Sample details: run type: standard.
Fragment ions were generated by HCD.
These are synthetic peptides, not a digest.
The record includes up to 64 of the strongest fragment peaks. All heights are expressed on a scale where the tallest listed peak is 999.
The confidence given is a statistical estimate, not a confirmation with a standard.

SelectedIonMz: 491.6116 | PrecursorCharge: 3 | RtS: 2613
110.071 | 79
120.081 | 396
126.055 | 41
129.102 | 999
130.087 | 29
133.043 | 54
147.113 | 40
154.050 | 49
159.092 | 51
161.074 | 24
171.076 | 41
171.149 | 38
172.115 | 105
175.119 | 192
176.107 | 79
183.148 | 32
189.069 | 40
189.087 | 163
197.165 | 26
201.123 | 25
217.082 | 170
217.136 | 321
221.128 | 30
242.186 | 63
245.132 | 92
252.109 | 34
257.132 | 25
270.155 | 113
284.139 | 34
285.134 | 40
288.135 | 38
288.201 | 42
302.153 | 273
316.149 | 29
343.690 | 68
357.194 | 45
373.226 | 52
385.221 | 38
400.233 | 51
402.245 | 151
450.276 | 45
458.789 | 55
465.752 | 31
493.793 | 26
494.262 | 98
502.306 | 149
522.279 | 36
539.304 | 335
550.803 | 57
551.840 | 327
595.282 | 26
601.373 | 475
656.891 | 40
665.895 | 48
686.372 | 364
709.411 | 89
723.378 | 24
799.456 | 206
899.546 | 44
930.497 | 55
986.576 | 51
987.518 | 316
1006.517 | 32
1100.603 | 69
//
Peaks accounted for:
  175.12 y1 +R
  288.20 y2 +I
  402.25 y3 +N
  539.30 y4 +H
  270.16 y4(2+)
  686.37 y5 +F
  343.69 y5(2+)
  799.46 y6 +L
  400.23 y6(2+)
  930.50 y7 +M
  465.75 y7(2+)
  987.52 y8 +G
  494.26 y8(2+)
  1100.60 y9 +L
  550.80 y9(2+)
  242.19 b2 +LK
  373.23 b3 +M
  385.22 y3-17
  522.28 y4-17
  302.15 int. MLG
  110.07 imm(H)
  120.08 imm(F)
Peptide call: LKMLGMLFHNIR
Reliability: secure
Elemental formula: C67H113N19O14S2 | Monoisotopic mass: 1471.8156 Da | Intensity explained: 43%